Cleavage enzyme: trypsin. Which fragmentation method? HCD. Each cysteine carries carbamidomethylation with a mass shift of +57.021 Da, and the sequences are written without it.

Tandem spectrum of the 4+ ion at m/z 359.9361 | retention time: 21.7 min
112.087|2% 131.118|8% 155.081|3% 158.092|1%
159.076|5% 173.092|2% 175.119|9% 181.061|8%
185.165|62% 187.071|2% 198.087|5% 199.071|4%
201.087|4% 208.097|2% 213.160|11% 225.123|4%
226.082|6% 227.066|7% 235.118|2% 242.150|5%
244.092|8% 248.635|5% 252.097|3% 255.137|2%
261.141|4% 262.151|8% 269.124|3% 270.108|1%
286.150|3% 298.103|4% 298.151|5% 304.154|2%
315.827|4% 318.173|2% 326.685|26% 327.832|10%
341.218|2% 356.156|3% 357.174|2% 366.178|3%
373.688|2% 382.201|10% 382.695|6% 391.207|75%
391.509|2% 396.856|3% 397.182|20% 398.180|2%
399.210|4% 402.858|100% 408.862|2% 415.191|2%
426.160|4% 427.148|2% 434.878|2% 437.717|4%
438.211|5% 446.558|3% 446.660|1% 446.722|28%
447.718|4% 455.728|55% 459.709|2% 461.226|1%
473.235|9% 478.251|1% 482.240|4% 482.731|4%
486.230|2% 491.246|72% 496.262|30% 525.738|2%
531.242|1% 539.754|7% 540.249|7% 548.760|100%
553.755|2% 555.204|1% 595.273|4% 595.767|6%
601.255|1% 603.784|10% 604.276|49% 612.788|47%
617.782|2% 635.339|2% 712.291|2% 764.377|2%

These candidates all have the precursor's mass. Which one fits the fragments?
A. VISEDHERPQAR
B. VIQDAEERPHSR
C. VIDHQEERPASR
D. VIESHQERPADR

Answer: B
b and y ions matched: 5 for A, 19 for B, 6 for C and 5 for D.

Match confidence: almost certain, 99%
Fragment assignments: y1 (175.119), y2 (262.151), y3 (399.210), y4 (496.262), y4^2 (248.635), y5^2 (326.685), y6^2 (391.207), y6^3 (261.141), y7^2 (455.728), y7^3 (304.154), y8^2 (491.246), y8^3 (327.832), y9^2 (548.760), y9^3 (366.178), y10^2 (612.788), y10^3 (408.862), y11^3 (446.558), b2 (213.160), b3 (341.218), y1-NH3 (158.092), y4-H2O (478.251), y5-NH3 (635.339), y5-NH3^2 (318.173), y6-NH3 (764.377), y6-H2O^2 (382.201), y6-NH3^2 (382.695), y7-H2O^2 (446.722), y8-H2O^2 (482.240), y8-NH3^2 (482.731), y9-H2O^2 (539.754), y9-NH3^2 (540.249), y10-H2O^2 (603.784), y10-NH3^2 (604.276), a2 (185.165), int. DA-CO (159.076), int. AE-CO (173.092), int. DA (187.071), int. AE (201.087), int. PH (235.118), int. IQ (242.150), int. QD (244.092), int. ER (286.150), int. IQD (357.174), int. EER-H2O (397.182), int. EER (415.191), int. AEER (486.230), immonium R-NH3 (112.087)